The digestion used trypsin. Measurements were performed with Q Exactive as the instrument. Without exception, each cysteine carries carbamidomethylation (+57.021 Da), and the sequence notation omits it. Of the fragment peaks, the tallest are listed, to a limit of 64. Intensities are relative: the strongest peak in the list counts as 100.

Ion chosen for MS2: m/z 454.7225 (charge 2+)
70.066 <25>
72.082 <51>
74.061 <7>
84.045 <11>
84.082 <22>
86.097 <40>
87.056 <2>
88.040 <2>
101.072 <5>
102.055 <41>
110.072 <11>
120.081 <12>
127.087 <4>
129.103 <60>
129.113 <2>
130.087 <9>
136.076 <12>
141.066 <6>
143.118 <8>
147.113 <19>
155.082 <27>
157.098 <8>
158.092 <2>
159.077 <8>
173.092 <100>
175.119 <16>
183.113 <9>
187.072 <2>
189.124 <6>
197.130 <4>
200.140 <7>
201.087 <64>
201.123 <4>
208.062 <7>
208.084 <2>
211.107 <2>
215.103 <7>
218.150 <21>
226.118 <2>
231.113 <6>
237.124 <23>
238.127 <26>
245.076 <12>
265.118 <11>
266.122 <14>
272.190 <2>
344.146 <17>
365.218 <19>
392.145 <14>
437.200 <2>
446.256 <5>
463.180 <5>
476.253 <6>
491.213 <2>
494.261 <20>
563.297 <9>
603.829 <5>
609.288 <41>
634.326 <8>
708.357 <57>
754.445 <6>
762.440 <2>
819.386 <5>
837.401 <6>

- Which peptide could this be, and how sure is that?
  AEVDEFAK
How sure: secure, 99%

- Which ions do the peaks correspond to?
  - immonium V, 72.082
- immonium E-H2O, 84.045
- immonium K-NH3, 84.082
- immonium D, 88.040
- immonium E, 102.055
- immonium F, 120.081
- y1-H2O, 129.103
- y1-NH3, 130.087
- y1, 147.113
- a2, 173.092
- y2-H2O, 200.140
- b2, 201.087
- y2-NH3, 201.123
- int(VD), 215.103
- y2, 218.150
- int(DE), 245.076
- int(EVD), 344.146
- y3, 365.218
- int(DEF), 392.145
- int(DEFA), 463.180
- y4-H2O, 476.253
- int(VDEF), 491.213
- y4, 494.261
- y5, 609.288
- y6, 708.357
- y7-H2O, 819.386
- y7, 837.401

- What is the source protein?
  Trigger factor (tig, A0AAE8T1F5, Burkholderia cepacia), residues 383 to 390; number of other genes with the same peptide: 1.

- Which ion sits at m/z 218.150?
  The peak at m/z 218.150 belongs to y2, i.e. the last 2 residues (AK), charge 1+.

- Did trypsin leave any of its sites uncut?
  No site was missed.

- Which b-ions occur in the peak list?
  b2.